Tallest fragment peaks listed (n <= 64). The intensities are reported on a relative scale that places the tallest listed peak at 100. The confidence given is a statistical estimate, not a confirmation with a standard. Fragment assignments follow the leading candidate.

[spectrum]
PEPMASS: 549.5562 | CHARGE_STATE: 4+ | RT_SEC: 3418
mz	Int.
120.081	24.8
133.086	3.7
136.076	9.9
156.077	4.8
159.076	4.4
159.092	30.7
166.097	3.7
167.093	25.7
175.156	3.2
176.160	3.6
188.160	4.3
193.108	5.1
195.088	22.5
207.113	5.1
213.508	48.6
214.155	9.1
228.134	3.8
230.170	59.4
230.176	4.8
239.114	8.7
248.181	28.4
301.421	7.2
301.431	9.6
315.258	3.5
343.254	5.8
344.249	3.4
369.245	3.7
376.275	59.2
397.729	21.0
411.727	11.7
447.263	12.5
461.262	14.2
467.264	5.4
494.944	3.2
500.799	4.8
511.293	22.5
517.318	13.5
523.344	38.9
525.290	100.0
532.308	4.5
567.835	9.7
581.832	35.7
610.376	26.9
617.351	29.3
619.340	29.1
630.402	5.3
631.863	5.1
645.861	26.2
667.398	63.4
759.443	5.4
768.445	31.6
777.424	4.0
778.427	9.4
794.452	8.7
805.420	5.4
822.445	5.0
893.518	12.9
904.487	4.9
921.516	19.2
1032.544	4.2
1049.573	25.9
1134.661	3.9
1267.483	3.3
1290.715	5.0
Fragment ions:
376.28  y1
523.34  y2
610.38  y3
667.40  y4
768.45  y5
822.45  b4
411.73  b4^2
921.52  b5
461.26  b5^2
1049.57  b6
525.29  b6^2
581.83  b7^2
617.35  b8^2
1290.72  b9
645.86  b9^2
532.31  b2-NH3
619.34  b3-NH3
805.42  b4-NH3
904.49  b5-NH3
1032.54  b6-NH3
794.45  a4
893.52  a5
159.08  TG internal
167.09  GH-CO internal
195.09  GH internal
228.13  VQ internal
239.11  HT internal
120.08  Imm-F
136.08  Imm-Y
159.09  Imm-W
230.17  whole tag
Hits:
- [+229.1629]-RYSWVQLAGHTGSFK[+229.1629] (90%)
Modifications: a TMT 6/10/11-plex tag on the N-terminus and a TMT 6/10/11-plex tag on K15 | Elemental formula: C96[13C]8H157N25[15N]2O25 | Monoisotopic mass: 2194.2053 Da | Matched intensity: 72% | Bond coverage: 11 of 14 | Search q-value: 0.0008 | Source protein: Inositol-trisphosphate 3-kinase A (Itpka, Q8R071) | Position in protein: 183-197 | Organism: Mus musculus | Neutral mass: 2194.196 Da

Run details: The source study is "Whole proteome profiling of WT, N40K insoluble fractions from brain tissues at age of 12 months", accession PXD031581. Source species: Mus musculus. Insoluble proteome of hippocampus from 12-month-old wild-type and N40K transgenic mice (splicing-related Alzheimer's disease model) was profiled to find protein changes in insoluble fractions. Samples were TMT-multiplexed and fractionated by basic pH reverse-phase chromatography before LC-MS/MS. Sample conditions: run type: fraction series; material: hippocampus; time: 12 months of age; extract: RIPA-insoluble fraction (8 M urea, 2% SDS); tmt mix: wild type and N40K transgenic; fraction: 32. The peptides result from digestion with trypsin. The mass spectrometer used was Q Exactive HF, with HCD as the fragmentation method.